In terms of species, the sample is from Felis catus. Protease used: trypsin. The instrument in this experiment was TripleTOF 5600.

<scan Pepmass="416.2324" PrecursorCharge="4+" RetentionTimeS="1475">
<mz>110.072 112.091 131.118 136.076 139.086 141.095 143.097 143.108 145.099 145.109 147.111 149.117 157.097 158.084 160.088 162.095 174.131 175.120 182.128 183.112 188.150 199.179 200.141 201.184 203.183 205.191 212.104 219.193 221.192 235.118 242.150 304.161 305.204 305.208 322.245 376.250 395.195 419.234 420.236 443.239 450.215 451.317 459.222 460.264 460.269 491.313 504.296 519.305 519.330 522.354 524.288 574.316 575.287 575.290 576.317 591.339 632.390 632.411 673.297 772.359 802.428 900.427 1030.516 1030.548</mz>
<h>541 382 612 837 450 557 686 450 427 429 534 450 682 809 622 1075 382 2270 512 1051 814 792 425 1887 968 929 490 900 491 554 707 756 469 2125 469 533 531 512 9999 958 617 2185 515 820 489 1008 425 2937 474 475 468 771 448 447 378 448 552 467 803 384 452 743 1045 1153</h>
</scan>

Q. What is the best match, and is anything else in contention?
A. [iTRAQ8plex]-DVLLQVDDERR (prob. 99%)

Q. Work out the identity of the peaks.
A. {"175.120": "y1", "460.264": "y3", "575.290": "y4", "395.195": "y6^2+", "459.222": "y7^2+", "1030.516": "y8", "420.236": "b1", "519.305": "b2", "632.390": "b3", "443.239": "y3-17", "673.297": "y5-17", "772.359": "y6-17", "900.427": "y7-17", "450.215": "y7-18^2+", "491.313": "a2", "242.150": "internal LQ"}

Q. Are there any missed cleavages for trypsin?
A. Missed cleavage count: 1; located after R10.